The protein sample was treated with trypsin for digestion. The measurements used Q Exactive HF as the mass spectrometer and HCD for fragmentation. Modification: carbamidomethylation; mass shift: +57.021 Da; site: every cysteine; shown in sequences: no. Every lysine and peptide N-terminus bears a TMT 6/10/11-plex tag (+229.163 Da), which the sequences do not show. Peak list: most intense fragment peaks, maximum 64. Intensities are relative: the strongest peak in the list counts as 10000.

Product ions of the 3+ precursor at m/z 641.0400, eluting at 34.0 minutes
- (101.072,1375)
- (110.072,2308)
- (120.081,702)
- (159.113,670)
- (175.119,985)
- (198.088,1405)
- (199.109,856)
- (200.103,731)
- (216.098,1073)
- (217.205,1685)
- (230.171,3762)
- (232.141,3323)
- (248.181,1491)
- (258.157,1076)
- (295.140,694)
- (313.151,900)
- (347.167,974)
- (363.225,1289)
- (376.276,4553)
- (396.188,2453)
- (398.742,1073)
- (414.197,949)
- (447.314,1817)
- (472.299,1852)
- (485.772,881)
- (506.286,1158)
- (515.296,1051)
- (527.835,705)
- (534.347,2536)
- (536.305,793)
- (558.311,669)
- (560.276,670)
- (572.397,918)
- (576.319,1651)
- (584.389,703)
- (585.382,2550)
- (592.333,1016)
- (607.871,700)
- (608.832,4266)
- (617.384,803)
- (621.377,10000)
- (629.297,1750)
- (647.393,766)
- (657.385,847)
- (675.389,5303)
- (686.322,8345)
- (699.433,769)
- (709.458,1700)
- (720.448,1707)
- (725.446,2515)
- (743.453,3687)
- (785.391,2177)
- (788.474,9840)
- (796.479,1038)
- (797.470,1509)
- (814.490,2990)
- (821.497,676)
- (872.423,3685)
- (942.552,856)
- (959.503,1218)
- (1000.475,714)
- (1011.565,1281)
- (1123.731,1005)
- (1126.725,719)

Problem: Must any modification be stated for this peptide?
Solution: Nope.

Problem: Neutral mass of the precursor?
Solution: M = (m/z − 1.00728) × 3 = 1920.098 Da.

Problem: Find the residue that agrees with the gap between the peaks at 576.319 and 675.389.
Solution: Taking the difference yields 99.070, in agreement with valine (V), residue mass 99.068.

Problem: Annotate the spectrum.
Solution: y1 376.276; y2 447.314; y3 534.347; y4 621.377; y5 720.448; y6 821.497; b4 576.319; b5 675.389; b6 788.474; b4-18 558.311; b5-18 657.385; a5 647.393; int. PTN-18 295.140; int. PTN 313.151; int. PTNT 414.197; intact tag 230.171

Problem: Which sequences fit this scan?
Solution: STASVLPTNTVSSAK
Probability: 0.99

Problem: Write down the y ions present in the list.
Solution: y1, y2, y3, y4, y5 and y6.

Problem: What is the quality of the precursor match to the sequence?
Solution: The expected m/z is 641.0384, making the error +2.5 ppm.